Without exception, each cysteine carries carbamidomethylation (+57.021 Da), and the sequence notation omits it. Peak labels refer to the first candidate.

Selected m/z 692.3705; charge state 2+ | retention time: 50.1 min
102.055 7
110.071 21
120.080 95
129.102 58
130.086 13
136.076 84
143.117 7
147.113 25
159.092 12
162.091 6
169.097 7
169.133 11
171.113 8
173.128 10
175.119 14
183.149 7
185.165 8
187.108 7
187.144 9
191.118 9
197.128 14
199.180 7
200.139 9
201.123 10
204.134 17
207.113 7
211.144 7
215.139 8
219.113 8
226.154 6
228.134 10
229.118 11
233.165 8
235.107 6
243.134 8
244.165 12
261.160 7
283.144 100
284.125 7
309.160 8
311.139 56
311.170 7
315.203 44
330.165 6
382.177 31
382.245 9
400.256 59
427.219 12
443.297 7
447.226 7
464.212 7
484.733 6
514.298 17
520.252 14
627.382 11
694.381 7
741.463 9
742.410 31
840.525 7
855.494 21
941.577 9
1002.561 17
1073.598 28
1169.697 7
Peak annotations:
147.11  y1
204.13  y2
400.26  y4
514.30  y5
627.38  y6
742.41  y7
855.49  y8
1002.56  y9
1073.60  y10
311.14  b2
382.18  b3
129.10  y1-H2O
130.09  y1-NH3
187.11  y2-NH3
382.25  y4-H2O
283.14  a2
169.13  PV-CO internal
191.12  AF-CO internal
197.13  PV internal
200.14  IN-CO internal
201.12  LD-CO internal
207.11  YA-CO internal
219.11  AF internal
228.13  IN internal
229.12  LD internal
233.17  FL-CO internal
235.11  YA internal
261.16  FL internal
311.17  NPV internal
447.23  AFLD internal
120.08  imm(F)
136.08  imm(Y)
Best hit: FYAFLDINPVGK (99%)
Modified residues: none
Chemical formula: C68H98N14O17
Calculated monoisotopic mass: 1382.7234 Da
Intensity explained: 72%
Backbone bonds with an ion: 9 of 11
Observed mass: 1382.726 Da

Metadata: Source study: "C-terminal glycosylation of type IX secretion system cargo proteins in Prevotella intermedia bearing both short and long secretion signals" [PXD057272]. The analysed material came from Prevotella intermedia ATCC 25611 = DSM 20706. Anaerobic culture 24 h; membrane, vesicle and culture fluid fractions; partial TFMS deglycosylation; SDS-PAGE into 12 gel segments, in-gel trypsin digestion; nanoLC-MS/MS on Orbitrap Fusion Lumos with FAIMS (-25/-45 V), HCD and targeted CID. Experimental condition: strain: ATCC 25611; medium: brain-heart infusion and tryptic soy broth with hemin, vitamin K and cysteine; time: 24 h growth. Proteolysis: trypsin. Instrument = Orbitrap Fusion Lumos.